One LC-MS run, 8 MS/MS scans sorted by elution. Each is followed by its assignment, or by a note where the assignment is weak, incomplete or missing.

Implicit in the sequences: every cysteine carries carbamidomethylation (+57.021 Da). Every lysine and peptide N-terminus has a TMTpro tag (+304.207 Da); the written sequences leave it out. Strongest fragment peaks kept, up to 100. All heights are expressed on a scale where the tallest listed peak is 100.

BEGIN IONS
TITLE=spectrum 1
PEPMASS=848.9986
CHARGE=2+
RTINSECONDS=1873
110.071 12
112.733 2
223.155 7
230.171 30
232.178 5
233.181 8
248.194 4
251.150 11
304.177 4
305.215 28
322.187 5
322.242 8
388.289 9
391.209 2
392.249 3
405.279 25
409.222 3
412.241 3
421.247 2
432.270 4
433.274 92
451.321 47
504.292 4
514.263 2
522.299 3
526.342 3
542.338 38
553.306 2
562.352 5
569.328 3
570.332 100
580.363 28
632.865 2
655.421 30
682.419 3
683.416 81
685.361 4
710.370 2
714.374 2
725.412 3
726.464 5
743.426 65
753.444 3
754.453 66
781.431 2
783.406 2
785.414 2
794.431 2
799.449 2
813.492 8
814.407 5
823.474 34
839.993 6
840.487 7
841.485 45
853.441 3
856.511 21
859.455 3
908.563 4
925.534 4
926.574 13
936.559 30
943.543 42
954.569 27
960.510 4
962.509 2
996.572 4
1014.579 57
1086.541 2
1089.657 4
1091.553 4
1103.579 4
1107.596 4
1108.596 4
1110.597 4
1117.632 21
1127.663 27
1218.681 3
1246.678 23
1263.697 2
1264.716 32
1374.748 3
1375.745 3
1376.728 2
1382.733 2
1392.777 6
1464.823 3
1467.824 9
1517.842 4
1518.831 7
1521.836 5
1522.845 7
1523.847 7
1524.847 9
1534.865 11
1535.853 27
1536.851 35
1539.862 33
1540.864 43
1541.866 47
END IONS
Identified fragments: 110.071 [imm. H]; 223.155 [internal HL-CO]; 251.150 [internal HL]; 305.215 [intact tag]; 322.187 [internal HLA]; 405.279 [a1]; 409.222 [internal HLAS]; 412.241 [b5-H2O++]; 421.247 [b5++]; 433.274 [b1]; 451.321 [y1]; 542.338 [a2]; 553.306 [b2-NH3]; 562.352 [y2-H2O]; 570.332 [b2]; 580.363 [y2]; 632.865 [y8++]; 655.421 [a3]; 683.416 [b3]; 725.412 [y3-H2O]; 743.426 [y3]; 754.453 [b4]; 813.492 [a5]; 823.474 [b5-H2O]; 839.993 [precursor-H2O++]; 840.487 [precursor-NH3++]; 841.485 [b5]; 856.511 [y4]; 925.534 [y5-H2O]; 926.574 [a6]; 936.559 [b6-H2O]; 943.543 [y5]; 954.569 [b6]; 996.572 [y6-H2O]; 1014.579 [y6]; 1117.632 [b7]; 1127.663 [y7]; 1218.681 [a8]; 1246.678 [b8]; 1264.716 [y8]
First choice: QHLASIYEK (very strong)

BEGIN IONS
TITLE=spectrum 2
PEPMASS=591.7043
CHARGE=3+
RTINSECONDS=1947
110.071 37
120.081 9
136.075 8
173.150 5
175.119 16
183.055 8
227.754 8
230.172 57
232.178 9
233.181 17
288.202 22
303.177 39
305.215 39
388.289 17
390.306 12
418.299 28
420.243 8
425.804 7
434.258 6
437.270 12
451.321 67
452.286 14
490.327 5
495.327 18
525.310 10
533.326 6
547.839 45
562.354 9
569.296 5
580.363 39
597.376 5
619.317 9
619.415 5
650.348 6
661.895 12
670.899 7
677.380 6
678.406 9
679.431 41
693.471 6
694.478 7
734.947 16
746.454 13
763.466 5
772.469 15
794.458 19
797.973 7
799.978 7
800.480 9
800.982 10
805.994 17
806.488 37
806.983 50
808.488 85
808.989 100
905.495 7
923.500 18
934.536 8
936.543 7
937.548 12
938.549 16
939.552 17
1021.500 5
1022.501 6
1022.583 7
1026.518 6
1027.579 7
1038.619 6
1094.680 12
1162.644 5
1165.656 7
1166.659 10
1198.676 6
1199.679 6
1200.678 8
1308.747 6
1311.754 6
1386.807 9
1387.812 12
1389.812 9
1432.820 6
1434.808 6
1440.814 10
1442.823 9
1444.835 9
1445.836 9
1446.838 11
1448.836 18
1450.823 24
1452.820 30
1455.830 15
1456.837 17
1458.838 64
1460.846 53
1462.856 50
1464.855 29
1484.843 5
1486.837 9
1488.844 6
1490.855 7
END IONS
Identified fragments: 305.215 [intact tag]; 390.306 [a1]; 418.299 [b1]; 425.804 [b2++]; 451.321 [y1]; 490.327 [b3++]; 547.839 [b4++]; 562.354 [y2-H2O]; 580.363 [y2]; 597.376 [b5++]; 661.895 [b6++]; 678.406 [y6++]; 679.431 [y3]; 794.458 [y4]; 905.495 [y5-H2O]; 923.500 [y5]; 1094.680 [b4]
First choice: LKEDVEK (very strong)

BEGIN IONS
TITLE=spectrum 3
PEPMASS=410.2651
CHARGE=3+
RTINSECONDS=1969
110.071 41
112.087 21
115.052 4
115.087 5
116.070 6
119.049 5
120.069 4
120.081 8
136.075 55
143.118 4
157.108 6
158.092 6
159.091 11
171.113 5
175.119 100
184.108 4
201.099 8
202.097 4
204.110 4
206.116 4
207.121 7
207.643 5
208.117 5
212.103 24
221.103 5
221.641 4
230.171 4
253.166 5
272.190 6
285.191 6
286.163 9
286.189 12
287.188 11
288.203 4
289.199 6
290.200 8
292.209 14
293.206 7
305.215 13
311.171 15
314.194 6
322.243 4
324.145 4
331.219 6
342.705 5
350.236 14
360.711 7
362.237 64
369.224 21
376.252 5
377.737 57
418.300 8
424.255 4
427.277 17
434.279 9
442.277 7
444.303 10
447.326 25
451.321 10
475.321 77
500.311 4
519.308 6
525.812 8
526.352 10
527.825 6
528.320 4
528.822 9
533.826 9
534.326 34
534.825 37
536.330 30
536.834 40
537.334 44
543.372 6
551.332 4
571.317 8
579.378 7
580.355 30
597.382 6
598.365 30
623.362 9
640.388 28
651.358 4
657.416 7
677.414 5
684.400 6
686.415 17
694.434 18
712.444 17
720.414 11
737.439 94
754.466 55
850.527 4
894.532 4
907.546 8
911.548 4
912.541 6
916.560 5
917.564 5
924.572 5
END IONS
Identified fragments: 112.087 [imm. R-NH3]; 157.108 [y1-H2O]; 158.092 [y1-NH3]; 175.119 [y1]; 184.108 [internal PN-CO]; 212.103 [internal PN]; 272.190 [y4++]; 305.215 [intact tag]; 311.171 [internal PNV]; 314.194 [y2-NH3]; 331.219 [y2]; 362.237 [b1]; 369.224 [y6-NH3++]; 377.737 [y6++]; 424.255 [internal IPNV]; 427.277 [y3-NH3]; 434.279 [y7++]; 444.303 [y3]; 447.326 [a2]; 475.321 [b2]; 543.372 [y4]; 580.355 [internal PNVLR]; 640.388 [y5-NH3]; 657.416 [y5]; 686.415 [b4]; 737.439 [y6-NH3]; 754.466 [y6]; 850.527 [y7-NH3]
First choice: GIPNVLRR (very strong)

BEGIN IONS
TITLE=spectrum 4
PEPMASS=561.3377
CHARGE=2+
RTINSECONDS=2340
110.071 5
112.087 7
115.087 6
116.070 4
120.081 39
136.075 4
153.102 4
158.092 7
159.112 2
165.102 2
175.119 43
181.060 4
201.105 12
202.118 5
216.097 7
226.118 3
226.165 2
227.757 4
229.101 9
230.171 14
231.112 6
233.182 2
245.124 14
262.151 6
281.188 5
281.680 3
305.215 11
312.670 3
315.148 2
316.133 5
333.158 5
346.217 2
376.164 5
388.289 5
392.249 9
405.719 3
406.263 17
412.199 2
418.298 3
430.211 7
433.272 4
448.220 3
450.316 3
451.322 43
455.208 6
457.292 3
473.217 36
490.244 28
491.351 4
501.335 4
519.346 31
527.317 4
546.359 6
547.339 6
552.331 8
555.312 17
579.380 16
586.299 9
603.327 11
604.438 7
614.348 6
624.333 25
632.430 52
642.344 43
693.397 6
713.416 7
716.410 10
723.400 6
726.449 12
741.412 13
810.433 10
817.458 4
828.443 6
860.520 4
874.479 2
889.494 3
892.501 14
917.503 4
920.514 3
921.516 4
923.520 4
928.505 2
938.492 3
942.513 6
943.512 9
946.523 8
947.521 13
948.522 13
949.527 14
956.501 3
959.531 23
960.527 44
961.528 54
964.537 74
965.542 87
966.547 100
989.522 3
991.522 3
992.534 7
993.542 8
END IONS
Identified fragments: 112.087 [imm. R-NH3]; 158.092 [y1-NH3]; 175.119 [y1]; 245.124 [y2-NH3]; 262.151 [y2]; 305.215 [intact tag]; 316.133 [internal PMS]; 376.164 [y3-NH3]; 406.263 [b1]; 473.217 [y4-NH3]; 490.244 [y4]; 491.351 [a2]; 501.335 [b2-H2O]; 519.346 [b2]; 552.331 [precursor-H2O++]; 586.299 [y5-NH3]; 603.327 [y5]; 604.438 [a3]; 632.430 [b3]; 716.410 [y6]; 860.520 [b5]
First choice: TILPMSR (strong)

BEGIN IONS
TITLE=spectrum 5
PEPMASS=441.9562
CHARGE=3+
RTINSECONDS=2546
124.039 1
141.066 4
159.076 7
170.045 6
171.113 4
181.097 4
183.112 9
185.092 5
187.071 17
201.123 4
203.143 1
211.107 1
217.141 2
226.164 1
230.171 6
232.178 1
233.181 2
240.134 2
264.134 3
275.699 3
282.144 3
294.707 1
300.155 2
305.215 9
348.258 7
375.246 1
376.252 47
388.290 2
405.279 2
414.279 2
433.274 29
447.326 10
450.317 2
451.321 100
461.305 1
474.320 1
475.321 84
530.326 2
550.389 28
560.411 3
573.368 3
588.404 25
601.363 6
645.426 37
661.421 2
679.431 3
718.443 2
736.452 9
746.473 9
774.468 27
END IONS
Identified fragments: 159.076 [internal GE-CO]; 171.113 [internal LG]; 187.071 [internal GE]; 226.164 [y1++]; 275.699 [y2++]; 282.144 [internal LGE-H2O]; 300.155 [internal LGE]; 305.215 [intact tag]; 348.258 [a1]; 376.252 [b1]; 447.326 [a2]; 451.321 [y1]; 475.321 [b2]; 550.389 [y2]; 560.411 [a3]; 588.404 [b3]; 645.426 [b4]; 661.421 [y3-H2O]; 679.431 [y3]; 718.443 [y4-H2O]; 736.452 [y4]; 746.473 [a5]; 774.468 [b5]
First choice: AVLGEVK (very strong)

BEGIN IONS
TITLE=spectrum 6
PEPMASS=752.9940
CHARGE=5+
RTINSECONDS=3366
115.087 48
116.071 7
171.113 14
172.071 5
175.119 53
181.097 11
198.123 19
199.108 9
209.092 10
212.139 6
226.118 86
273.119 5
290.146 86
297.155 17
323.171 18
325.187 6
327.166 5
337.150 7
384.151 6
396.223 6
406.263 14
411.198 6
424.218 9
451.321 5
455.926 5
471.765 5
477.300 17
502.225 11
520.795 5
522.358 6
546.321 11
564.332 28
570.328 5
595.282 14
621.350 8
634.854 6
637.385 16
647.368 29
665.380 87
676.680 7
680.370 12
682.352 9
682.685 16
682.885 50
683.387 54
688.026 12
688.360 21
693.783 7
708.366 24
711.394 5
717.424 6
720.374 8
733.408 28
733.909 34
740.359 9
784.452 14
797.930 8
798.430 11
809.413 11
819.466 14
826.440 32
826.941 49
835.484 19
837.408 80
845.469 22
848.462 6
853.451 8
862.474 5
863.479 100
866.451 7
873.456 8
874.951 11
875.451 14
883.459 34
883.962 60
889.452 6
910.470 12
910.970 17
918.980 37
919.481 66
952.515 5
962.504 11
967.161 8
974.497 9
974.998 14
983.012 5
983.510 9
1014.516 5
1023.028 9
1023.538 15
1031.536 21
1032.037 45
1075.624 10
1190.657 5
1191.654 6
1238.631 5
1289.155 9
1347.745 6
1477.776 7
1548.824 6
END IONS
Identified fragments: 171.113 [internal GL]; 172.071 [internal NG]; 175.119 [y1]; 181.097 [internal TP-H2O]; 198.123 [internal PQ-CO]; 199.108 [internal TP]; 226.118 [internal PQ]; 273.119 [y2-NH3]; 290.146 [y2]; 297.155 [internal PQA]; 323.171 [internal PPQ]; 325.187 [internal PQV]; 327.166 [internal PQT]; 396.223 [internal PQVA]; 406.263 [b1]; 411.198 [internal PQAN]; 424.218 [internal TPPQ]; 477.300 [b2]; 502.225 [y4]; 520.795 [y9++]; 546.321 [b3-H2O]; 564.332 [b3]; 570.328 [y10++]; 637.385 [a4]; 647.368 [b4-H2O]; 665.380 [b4]; 682.885 [y12++]; 683.387 [y12++ isotope]; 688.026 [y19+++]; 688.360 [y19+++ isotope]; 733.408 [y13++]; 733.909 [y13++ isotope]; 797.930 [y14++]; 798.430 [y14++ isotope]; 826.440 [y15++]; 826.941 [y15++ isotope]; 835.484 [a6]; 845.469 [b6-H2O]; 853.451 [y7-NH3]; 863.479 [b6]; 874.951 [y16-NH3++]; 875.451 [y16-NH3++ isotope]; 883.459 [y16++]; 883.962 [y16++ isotope]; 910.470 [y17-NH3++]; 910.970 [y17-NH3++ isotope]; 918.980 [y17++]; 919.481 [y17++ isotope]; 952.515 [y8-NH3]; 974.497 [y18-NH3++]; 974.998 [y18-NH3++ isotope]; 983.012 [y18++]; 983.510 [y18++ isotope]; 1023.028 [y19-NH3++]; 1023.538 [y19-NH3++ isotope]; 1031.536 [y19++]; 1032.037 [y19++ isotope]; 1347.745 [y12-NH3]
First choice: TASTPTPPQTGGGLEPQANGETPQVAVIVRPDDR (very strong)

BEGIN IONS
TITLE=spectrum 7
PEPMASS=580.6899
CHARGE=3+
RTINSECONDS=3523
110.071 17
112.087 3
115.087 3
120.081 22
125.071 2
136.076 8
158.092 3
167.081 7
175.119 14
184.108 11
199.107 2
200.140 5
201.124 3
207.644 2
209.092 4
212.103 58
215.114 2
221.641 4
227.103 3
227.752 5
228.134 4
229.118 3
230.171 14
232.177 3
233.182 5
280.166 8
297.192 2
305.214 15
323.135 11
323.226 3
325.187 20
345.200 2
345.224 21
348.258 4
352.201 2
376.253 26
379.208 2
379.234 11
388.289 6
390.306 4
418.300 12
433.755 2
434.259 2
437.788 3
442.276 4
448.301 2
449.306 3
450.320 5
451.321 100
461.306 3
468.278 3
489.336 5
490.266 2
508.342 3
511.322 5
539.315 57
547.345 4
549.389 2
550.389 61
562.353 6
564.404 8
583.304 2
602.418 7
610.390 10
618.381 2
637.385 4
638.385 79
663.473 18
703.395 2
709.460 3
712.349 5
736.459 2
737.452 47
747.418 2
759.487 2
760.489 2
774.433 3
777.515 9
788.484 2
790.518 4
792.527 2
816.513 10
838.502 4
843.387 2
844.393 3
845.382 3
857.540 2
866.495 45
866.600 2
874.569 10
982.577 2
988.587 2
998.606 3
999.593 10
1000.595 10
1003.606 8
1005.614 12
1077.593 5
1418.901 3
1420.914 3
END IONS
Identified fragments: 136.076 [imm. Y]; 184.108 [internal PN-CO]; 199.107 [internal EP-CO]; 200.140 [internal NL-CO]; 201.124 [internal VE-CO]; 209.092 [internal EP-H2O]; 212.103 [internal PN]; 227.103 [internal EP]; 228.134 [internal NL]; 229.118 [internal VE]; 305.214 [intact tag]; 325.187 [internal PNL]; 348.258 [a1]; 376.253 [b1]; 437.788 [y5++]; 451.321 [y1]; 511.322 [a2]; 539.315 [b2]; 550.389 [y2]; 610.390 [a3]; 638.385 [b3]; 663.473 [y3]; 709.460 [a4]; 737.452 [b4]; 760.489 [y4-NH3]; 777.515 [y4]; 838.502 [a5]; 857.540 [y5-NH3]; 866.495 [b5]; 874.569 [y5]; 1003.606 [y6]; 1077.593 [b7]
First choice: AYVVEPNLVK (very strong)

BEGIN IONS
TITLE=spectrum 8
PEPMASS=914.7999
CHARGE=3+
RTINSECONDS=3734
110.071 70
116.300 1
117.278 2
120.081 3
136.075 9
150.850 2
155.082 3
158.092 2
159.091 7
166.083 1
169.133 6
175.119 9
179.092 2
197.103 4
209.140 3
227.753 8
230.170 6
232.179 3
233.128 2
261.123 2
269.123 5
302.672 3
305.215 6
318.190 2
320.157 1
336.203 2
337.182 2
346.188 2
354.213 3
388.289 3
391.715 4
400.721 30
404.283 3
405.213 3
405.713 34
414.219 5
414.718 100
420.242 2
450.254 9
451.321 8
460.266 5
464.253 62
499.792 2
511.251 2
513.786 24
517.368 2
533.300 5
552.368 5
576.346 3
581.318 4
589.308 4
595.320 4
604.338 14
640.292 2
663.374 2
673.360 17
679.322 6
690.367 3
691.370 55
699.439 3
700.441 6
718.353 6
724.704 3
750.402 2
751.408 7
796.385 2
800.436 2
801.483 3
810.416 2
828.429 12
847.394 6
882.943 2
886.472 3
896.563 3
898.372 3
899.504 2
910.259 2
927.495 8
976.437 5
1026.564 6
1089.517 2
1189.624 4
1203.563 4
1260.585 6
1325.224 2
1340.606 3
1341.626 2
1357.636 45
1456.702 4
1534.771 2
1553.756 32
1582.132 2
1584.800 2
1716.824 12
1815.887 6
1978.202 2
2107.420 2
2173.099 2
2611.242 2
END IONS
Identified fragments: no ion series assigned
First choice: none found

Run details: The specimen is from Homo sapiens. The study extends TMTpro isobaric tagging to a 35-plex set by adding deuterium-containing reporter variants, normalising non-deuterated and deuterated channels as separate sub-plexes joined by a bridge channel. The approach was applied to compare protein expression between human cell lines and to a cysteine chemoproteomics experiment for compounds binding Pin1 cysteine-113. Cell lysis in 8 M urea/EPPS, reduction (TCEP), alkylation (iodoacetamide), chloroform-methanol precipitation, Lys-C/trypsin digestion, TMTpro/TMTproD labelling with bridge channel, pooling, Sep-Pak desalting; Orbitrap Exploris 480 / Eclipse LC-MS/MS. Sample details: material: cells. Proteins were subjected to digestion with trypsin. Precursor fragmentation: HCD.